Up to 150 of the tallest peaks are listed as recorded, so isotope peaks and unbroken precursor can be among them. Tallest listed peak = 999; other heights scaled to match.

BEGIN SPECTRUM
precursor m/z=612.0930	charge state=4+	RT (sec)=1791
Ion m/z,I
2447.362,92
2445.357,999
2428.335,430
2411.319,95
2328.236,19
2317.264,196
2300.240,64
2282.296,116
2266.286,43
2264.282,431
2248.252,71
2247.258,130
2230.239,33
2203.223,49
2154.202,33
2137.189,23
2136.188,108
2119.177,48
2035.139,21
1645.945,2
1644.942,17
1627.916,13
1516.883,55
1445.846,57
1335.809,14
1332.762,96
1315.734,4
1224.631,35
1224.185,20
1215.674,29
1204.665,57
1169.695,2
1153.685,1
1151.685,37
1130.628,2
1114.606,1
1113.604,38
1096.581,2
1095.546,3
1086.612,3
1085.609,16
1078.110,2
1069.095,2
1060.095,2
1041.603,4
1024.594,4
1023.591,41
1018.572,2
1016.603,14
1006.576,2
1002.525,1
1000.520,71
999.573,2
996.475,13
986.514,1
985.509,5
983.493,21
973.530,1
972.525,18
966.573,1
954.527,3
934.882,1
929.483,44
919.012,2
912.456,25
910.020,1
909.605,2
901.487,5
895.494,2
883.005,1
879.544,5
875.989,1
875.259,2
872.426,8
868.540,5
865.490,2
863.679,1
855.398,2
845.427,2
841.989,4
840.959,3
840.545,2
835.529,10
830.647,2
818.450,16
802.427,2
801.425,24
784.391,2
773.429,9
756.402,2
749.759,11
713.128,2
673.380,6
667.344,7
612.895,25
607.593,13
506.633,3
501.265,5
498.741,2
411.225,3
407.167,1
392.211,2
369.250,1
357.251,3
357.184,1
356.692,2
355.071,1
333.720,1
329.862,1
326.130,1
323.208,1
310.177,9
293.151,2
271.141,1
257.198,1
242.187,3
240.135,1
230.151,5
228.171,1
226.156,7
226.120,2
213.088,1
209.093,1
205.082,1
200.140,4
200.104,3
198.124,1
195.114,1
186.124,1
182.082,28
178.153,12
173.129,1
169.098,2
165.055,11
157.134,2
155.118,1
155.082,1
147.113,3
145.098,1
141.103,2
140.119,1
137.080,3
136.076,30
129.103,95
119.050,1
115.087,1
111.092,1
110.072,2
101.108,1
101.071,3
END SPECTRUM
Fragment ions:
* 182.08 = y1
* 310.18 = y2
* 411.23 = y3
* 879.54 = y7
* 1016.60 = y8
* 1204.67 = y10
* 1332.76 = y11
* 1445.85 = y12
* 1516.88 = y13
* 1644.94 = y14
* 2203.22 = y19
* 2317.26 = y20
* 801.43 = b7
* 929.48 = b8
* 1000.52 = b9
* 1113.60 = b10
* 2035.14 = b18
* 2136.19 = b19
* 2264.28 = b20
* 293.15 = y2-NH3
* 999.57 = y8-NH3
* 1130.63 = y9-NH3
* 1315.73 = y11-NH3
* 1627.92 = y14-NH3
* 2300.24 = y20-NH3
* 226.12 = b2-NH3
* 356.69 = b6-H2O 2+
* 357.18 = b6-NH3 2+
* 784.39 = b7-NH3
* 392.21 = b7-H2O 2+
* 912.46 = b8-NH3
* 983.49 = b9-NH3
* 1096.58 = b10-NH3
* 2119.18 = b19-NH3
* 2247.26 = b20-NH3
* 101.11 = a1
* 773.43 = a7
* 901.49 = a8
* 972.53 = a9
* 1085.61 = a10
* 607.59 = parent-H2O 4+
* 2445.36 = parent
* 186.12 = int. KG
* 200.10 = int. AQ
* 200.14 = int. KA
* 230.15 = int. TK
* 242.19 = int. IK
* 271.14 = int. AQA
* 326.13 = int. GMH
* 101.07 = Q immonium
* 110.07 = H immonium
* 136.08 = Y immonium
* 137.08 = Y immonium iso1
* 802.43 = b7 iso1
* 973.53 = a9 iso1
* 1086.61 = a10 iso1
* 1114.61 = b10 iso1
* 1645.95 = y14 iso1
* 2137.19 = b19 iso1
* 2248.25 = b20-NH3 iso1
Shortlist:
- KNTRETAQAIKGMHIRKATKY, confident
Chemical formula: C105H181N35O30S; Monoisotopic mass: 2444.3434 Da; Precursor error: -0.2 ppm; Intensity explained: 68%; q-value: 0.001; Source protein: Large ribosomal subunit protein uL22 (RPL17, P18621); Protein positions: 27-47; Residues whose order the peaks leave open: T3-A7, G12-M13, I15-A18

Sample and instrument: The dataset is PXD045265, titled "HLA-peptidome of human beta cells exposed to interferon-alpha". The sample originates from Homo sapiens. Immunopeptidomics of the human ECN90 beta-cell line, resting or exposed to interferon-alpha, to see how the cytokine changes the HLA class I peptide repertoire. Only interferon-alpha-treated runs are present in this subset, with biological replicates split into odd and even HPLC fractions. Sample details: strain: ECN90 beta-cell line; material: pancreatic beta cells; treatment: interferon-alpha; fraction: odd HPLC fractions pool. The peptides were measured without protease digestion. Data were collected on Q Exactive HF.